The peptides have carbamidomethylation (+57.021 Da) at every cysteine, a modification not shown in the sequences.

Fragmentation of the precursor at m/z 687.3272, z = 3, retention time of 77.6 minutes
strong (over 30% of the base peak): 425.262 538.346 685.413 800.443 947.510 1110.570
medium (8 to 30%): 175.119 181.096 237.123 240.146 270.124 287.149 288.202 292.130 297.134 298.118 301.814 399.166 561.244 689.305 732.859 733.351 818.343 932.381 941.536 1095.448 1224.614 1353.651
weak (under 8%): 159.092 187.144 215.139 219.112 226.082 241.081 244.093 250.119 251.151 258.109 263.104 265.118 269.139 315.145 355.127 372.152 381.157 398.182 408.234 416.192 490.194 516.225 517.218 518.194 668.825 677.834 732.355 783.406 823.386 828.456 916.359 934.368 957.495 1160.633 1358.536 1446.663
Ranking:
1. QWTYQENYFDFIHLR (firm, 99%)
PTMs: none
Elemental formula: C98H130N24O26
Calculated mass: 2058.9588 Da
Precursor mass error: +0.5 ppm
Explained intensity: 80%
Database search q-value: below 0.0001
Protein match: S-adenosyl-L-methionine-dependent methyltransferase (SMACR_09155, A0A8S8ZG61)
Location: 188-202
Protein's organism: Sordaria macrospora
Fragment assignments:
imm(W)	159.092
y1	175.119
internal-EN-H2O	226.082
internal-TY-CO	237.123
internal-EN	244.093
internal-IH	251.151
internal-QE	258.109
internal-FD	263.104
internal-TY	265.118
a2	287.149
y2	288.202
internal-YQ	292.130
b2-H2O	297.134
b2-NH3	298.118
b2	315.145
internal-QEN	372.152
b3-H2O	398.182
b3-NH3	399.166
y3-NH3	408.234
b3	416.192
y3	425.262
y4	538.346
b4-H2O	561.244
y10-NH3^2+	668.825
y5	685.413
b5-H2O	689.305
y11-H2O^2+	732.355
y6-NH3	783.406
y6	800.443
b6-H2O	818.343
b7-H2O	932.381
y7	947.510
b8-H2O	1095.448
y8	1110.570
y9	1224.614
y10	1353.651
b10-NH3	1358.536

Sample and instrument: This one is from Sordaria macrospora. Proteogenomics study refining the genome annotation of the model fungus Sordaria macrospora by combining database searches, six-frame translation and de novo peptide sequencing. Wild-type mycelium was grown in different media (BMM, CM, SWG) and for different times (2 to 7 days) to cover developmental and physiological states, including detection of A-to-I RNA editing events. Recorded for this sample: strain: R19027 (wild type); genotype: wild type; genome: PRJNA391581; material: mycelium; time: 7 days; medium: BMM liquid medium; method: trypsin digestion, pH 8. enzyme=trypsin.